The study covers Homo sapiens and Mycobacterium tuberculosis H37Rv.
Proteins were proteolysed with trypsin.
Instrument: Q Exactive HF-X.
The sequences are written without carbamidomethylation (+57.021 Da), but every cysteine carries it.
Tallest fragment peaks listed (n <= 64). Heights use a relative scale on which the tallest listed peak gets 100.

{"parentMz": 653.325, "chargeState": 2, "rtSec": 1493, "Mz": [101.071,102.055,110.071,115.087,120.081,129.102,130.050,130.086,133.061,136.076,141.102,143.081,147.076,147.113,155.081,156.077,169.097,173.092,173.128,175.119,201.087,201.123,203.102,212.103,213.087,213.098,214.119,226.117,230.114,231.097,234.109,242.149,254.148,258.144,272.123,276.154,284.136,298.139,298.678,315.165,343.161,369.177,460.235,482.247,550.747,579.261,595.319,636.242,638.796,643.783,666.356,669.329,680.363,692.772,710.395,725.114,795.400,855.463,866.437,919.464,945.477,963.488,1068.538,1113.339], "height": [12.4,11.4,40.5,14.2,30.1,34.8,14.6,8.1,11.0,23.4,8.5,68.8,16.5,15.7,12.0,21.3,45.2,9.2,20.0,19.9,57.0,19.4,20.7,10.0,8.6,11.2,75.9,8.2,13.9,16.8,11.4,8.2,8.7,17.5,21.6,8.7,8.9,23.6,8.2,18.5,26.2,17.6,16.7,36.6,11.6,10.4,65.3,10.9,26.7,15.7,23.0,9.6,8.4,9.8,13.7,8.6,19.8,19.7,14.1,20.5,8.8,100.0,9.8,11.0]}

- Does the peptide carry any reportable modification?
  No, nothing to report.

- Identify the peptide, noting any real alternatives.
  AAAEPAEAPTLAGH
Confidence: very high
Lower-ranked matches: none

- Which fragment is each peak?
  102.055: immonium E, 110.071: immonium H, 115.087: a2+, 141.102: int(PA-CO), 143.081: b2+, 156.077: y1+, 169.097: int(PA), 173.092: int(AE-CO), 201.087: int(AE), 213.098: y2+, 214.119: b3+, 242.149: int(LAG), 272.123: int(AAE), 284.136: y3+, 298.139: int(AEP), 315.165: a4+, 343.161: b4+, 369.177: int(AAEP), 482.247: y10++, 595.319: y6+, 666.356: y7+, 795.400: y8+, 866.437: y9+, 945.477: y10-H2O+, 963.488: y10+